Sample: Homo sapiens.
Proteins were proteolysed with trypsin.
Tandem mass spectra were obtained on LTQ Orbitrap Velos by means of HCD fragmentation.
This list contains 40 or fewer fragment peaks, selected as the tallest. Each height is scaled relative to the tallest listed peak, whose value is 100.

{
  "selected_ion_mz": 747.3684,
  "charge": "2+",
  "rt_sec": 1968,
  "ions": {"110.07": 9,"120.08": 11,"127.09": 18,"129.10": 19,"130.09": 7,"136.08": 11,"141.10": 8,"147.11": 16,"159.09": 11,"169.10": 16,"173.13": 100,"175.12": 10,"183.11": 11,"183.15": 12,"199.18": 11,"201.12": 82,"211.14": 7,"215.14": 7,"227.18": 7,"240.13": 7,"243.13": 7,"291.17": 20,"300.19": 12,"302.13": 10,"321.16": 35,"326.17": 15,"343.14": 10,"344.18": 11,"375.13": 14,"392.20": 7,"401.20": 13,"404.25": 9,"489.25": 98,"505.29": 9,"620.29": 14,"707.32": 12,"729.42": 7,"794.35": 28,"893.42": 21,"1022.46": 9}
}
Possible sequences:
- SIVTAEVSSMPAC[Propionamide]K (confidence 0.90)
Elemental formula: C62H108N16O22S2; Error: -2.9 ppm; Matched intensity: 71%; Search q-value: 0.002; Organism: Homo sapiens; Neutral mass: 1492.722 Da; Residues the ladder does not order: S1-I2, T4-A5
What each peak is:
ion	m/z
y1+	147.11
y2+	321.16
y3+	392.20
y4+	489.25
y5+	620.29
y6+	707.32
y7+	794.35
y8+	893.42
y9+	1022.46
b2+	201.12
b3+	300.19
y1-H2O+	129.10
y1-NH3+	130.09
b2-H2O+	183.11
a2+	173.13
int PA-CO	141.10
int PA	169.10
int TAE	302.13
int PAC[Propionamide]	343.14
int VTAE	401.20